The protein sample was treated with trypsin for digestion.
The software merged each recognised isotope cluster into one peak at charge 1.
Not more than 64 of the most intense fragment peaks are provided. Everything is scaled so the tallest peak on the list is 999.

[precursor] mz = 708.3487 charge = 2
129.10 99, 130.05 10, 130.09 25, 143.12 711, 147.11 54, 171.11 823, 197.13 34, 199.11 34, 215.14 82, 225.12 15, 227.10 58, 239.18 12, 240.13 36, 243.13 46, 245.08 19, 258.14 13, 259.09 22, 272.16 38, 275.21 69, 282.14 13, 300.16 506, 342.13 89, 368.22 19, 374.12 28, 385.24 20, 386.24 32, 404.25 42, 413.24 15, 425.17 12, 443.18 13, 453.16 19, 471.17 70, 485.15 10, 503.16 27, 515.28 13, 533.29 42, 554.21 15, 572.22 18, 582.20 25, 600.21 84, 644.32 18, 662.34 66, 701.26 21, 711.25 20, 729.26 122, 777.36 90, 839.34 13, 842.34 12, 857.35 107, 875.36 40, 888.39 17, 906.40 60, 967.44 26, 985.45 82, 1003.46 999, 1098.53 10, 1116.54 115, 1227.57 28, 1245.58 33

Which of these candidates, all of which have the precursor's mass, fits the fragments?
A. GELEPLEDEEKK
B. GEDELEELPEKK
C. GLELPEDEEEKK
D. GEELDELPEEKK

The answer is C. Series b and y, matched ions: 7 for A, 3 for B, 13 for C and 4 for D.

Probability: 99%
Annotated peaks: 129.10 -> y1-H2O; 130.09 -> y1-NH3; 143.12 -> a2; 147.11 -> y1; 171.11 -> b2; 199.11 -> int PE-CO; 215.14 -> int LE-CO; 225.12 -> int LE-H2O; 227.10 -> int PE; 240.13 -> int EK-H2O; 243.13 -> int LE; 245.08 -> int ED; 258.14 -> int EK; 259.09 -> int EE; 272.16 -> a3; 275.21 -> y2; 282.14 -> b3-H2O; 300.16 -> b3; 342.13 -> int PED; 374.12 -> int EDE; 385.24 -> a4; 386.24 -> y3-H2O; 404.25 -> y3; 413.24 -> b4; 471.17 -> int PEDE; 503.16 -> int EDEE; 515.28 -> y4-H2O; 533.29 -> y4; 600.21 -> int PEDEE; 644.32 -> y5-H2O; 662.34 -> y5; 729.26 -> int PEDEEE; 777.36 -> y6; 888.39 -> y7-H2O; 906.40 -> y7; 985.45 -> y8-H2O; 1003.46 -> y8; 1098.53 -> y9-H2O; 1116.54 -> y9; 1227.57 -> y10-H2O; 1245.58 -> y10